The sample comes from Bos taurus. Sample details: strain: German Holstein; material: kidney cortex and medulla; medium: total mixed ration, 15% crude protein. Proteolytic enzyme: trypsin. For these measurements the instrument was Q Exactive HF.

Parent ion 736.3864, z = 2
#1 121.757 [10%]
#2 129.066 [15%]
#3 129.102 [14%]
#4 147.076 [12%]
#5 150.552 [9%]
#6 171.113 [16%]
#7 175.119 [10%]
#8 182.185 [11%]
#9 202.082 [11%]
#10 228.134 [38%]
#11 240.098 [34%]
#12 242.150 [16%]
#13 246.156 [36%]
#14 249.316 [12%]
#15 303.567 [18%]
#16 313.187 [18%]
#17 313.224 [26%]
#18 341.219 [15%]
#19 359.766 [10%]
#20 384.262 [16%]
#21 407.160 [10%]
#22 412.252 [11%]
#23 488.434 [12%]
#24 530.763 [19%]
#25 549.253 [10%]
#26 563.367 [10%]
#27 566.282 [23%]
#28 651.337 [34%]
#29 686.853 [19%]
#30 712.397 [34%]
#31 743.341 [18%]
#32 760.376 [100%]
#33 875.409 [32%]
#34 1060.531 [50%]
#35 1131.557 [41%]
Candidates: {"VAGLAGKDPVQC[Propionamide]SR": "99%"}
Molecular formula: C61H106N20O20S
Theoretical neutral mass: 1470.7613 Da
Error: -2.1 ppm
Bond coverage: 8 of 13
Source protein: Parkinson disease protein 7 homolog (PARK7, Q5E946)
Protein positions: 35-48
Cleavage: one end was not made by the enzyme
Residues the ladder does not order: G6-K7, P9-S13
Annotated peaks:
mz,ion
129.066,internal-AG
171.113,b2
175.119,y1
228.134,b3
242.150,internal-AGL
313.187,internal-AGLA
313.224,a4
341.219,b4
384.262,a5
412.252,b5
530.763,y9^2
566.282,y10^2
651.337,y12^2
686.853,y13^2
712.397,b8
743.341,y6-17
760.376,y6
875.409,y7
1060.531,y9
1131.557,y10